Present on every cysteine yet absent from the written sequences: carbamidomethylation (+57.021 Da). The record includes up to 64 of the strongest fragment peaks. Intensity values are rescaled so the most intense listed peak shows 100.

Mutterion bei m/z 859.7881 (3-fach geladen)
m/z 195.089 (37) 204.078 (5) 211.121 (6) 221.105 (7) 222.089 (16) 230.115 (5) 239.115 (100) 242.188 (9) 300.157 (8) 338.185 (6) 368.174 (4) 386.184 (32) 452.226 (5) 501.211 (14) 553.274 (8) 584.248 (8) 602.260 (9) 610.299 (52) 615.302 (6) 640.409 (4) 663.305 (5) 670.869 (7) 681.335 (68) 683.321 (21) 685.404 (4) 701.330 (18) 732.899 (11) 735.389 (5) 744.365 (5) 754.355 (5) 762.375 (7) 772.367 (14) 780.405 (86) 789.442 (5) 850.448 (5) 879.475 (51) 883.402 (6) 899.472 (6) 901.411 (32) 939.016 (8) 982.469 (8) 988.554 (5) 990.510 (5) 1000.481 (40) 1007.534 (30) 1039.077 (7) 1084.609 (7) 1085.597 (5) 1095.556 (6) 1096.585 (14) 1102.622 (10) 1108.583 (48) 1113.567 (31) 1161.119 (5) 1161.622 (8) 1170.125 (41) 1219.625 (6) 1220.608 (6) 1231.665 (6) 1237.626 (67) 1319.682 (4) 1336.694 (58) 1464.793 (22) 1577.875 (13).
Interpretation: THFDTVAEVLKVETQVVAGTNYR
Posterior probability: 0.99
Mods: none
Theoretical neutral mass: 2576.3235 Da
Mass error: +7.4 ppm
Share of listed intensity explained: 89%
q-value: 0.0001
Protein match: Salivary cystatin-L (IscW_ISCW018603, B7PKZ2)
Observed mass: 2576.342 Da
Stretches of unproven order: T1-H2, Y22-R23
Peak identities:
- a(2), 211.121
- b(2)-18, 221.105
- TQ internal, 230.115
- b(2), 239.115
- LK internal, 242.188
- VAE internal, 300.157
- y(2), 338.185
- b(3)-18, 368.174
- b(3), 386.184
- y(3), 452.226
- b(4), 501.211
- y(4), 553.274
- b(5)-18, 584.248
- b(5), 602.260
- y(5), 610.299
- b(12)^2+, 670.869
- y(6), 681.335
- b(6)-18, 683.321
- b(6), 701.330
- y(13)^2+, 732.899
- b(13)^2+, 735.389
- b(7)-18, 754.355
- b(7), 772.367
- y(7), 780.405
- y(14)^2+, 789.442
- y(8), 879.475
- b(8)-18, 883.402
- b(16)^2+, 899.472
- b(8), 901.411
- y(17)^2+, 939.016
- b(9)-18, 982.469
- y(18)^2+, 988.554
- y(9)-17, 990.510
- b(9), 1000.481
- y(9), 1007.534
- y(19)^2+, 1039.077
- b(10)-18, 1095.556
- y(20)^2+, 1096.585
- y(10), 1108.583
- b(10), 1113.567
- y(21)-18^2+, 1161.119
- y(21)-18^2+ 13C, 1161.622
- y(21)^2+, 1170.125
- y(11)-18, 1219.625
- y(11)-17, 1220.608
- y(11), 1237.626
- y(12), 1336.694
- y(13), 1464.793
- y(14), 1577.875

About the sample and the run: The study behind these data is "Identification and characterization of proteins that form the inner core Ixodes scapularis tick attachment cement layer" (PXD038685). Species in the dataset: Ixodes scapularis and Oryctolagus cuniculus. The study identifies proteins forming the inner core layer of Ixodes scapularis attachment cement, aiming to find targets whose disruption would prevent tick feeding. Cement was isolated by laser-capture microdissection from cryosections of rabbit skin biopsies at sites where adult female ticks had been attached for 6 h or 24 h, and proteins were identified by LC-MS/MS, with unfed tick mouthparts used for comparison. The sample: extract: urea protein extract, trypsin digest. The protease used was trypsin. Instrument used: Q Exactive HF.